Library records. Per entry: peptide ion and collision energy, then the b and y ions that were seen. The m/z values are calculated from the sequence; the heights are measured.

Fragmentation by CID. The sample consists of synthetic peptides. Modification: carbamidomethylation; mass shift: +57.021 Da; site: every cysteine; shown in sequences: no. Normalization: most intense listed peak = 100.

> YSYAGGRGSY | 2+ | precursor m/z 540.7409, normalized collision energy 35
182.081 7 y1
251.103 21 b2
269.113 1 y2
270.132 1 y5^2+
326.135 1 y3
334.162 1 y7^2+
378.177 1 b7^2+
414.166 16 b3
415.693 41 y8^2+
450.204 12 b9^2+
459.209 6 y9^2+
482.236 3 y4
485.203 30 b4
596.279 100 y6
599.246 1 b6
667.316 60 y7
755.347 7 b7
812.369 3 b8
830.379 52 y8
899.401 13 b9
917.411 10 y9

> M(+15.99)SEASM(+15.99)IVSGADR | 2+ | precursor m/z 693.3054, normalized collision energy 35
235.075 9 b2
290.146 9 y2
359.198 1 y7^2+
361.183 4 y3
364.117 12 b3
418.204 34 y4
435.154 9 b4
476.232 1 y9^2+
505.237 100 y5
522.186 2 b5
576.272 3 y11^2+
604.305 51 y6
669.222 6 b6
717.389 25 y7
782.306 17 b7
864.424 25 y8
881.374 33 b8
951.456 41 y9
968.406 11 b9
1022.494 33 y10
1025.428 2 b10
1096.465 7 b11
1151.536 10 y11
1211.492 4 b12
1238.568 2 y12

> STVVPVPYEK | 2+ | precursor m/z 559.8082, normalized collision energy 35
189.087 2 b2
276.155 1 y2
288.155 15 b3
366.700 5 y6^2+
387.224 41 b4
416.234 1 y7^2+
439.219 1 y3
465.768 3 y8^2+
484.277 1 b5
516.292 1 y9^2+
536.271 6 y4
583.345 4 b6
635.340 1 y5
680.398 1 b7
732.393 100 y6
831.461 18 y7
843.461 1 b8
930.529 7 y8
972.504 2 b9

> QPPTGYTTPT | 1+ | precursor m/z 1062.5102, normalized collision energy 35
318.166 3 y3
419.214 15 y4
424.219 1 b4
481.241 1 b5
582.277 14 y5
639.298 5 y6
644.304 9 b6
740.346 2 y7
745.352 10 b7
837.399 64 y8
846.399 100 b8
934.452 17 y9
943.452 17 b9

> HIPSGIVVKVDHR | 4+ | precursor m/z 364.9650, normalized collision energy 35
143.073 1 y3^3+
156.593 3 y2^2+
175.119 2 y1
176.096 1 y4^3+
214.106 1 y3^2+
218.121 1 b4^2+
246.632 1 b5^2+
251.150 5 b2
251.817 2 y6^3+
263.640 1 y4^2+
284.840 40 y7^3+
303.174 8 b6^2+
311.196 1 b9^3+
312.178 8 y2
322.535 14 y8^3+
327.688 5 y5^2+
341.542 7 y9^3+
344.218 1 b10^3+
348.203 2 b3
352.708 9 b7^2+
377.222 33 y6^2+
402.903 7 y11^3+
426.756 100 y7^2+
427.205 58 y3
435.235 3 b4
440.598 1 y12^3+
466.290 1 b9^2+
483.298 8 y8^2+
492.257 45 b5
511.809 6 y9^2+
526.273 2 y4
555.325 1 y10^2+
573.338 1 b11^2+
603.851 1 y11^2+
605.341 13 b6
654.368 1 y5
660.393 1 y12^2+
704.409 1 b7
803.477 1 b8

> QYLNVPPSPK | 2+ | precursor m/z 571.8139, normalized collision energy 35
244.166 6 y2
263.155 4 y5^2+
292.129 5 b2
331.198 2 y3
405.213 4 b3
426.253 4 y8^2+
428.250 6 y4
519.256 2 b4
525.303 100 y5
618.325 12 b5
624.372 7 y6
715.377 4 b6
738.414 9 y7
812.430 6 b7
851.499 8 y8
899.462 4 b8
996.515 3 b9
1014.562 3 y9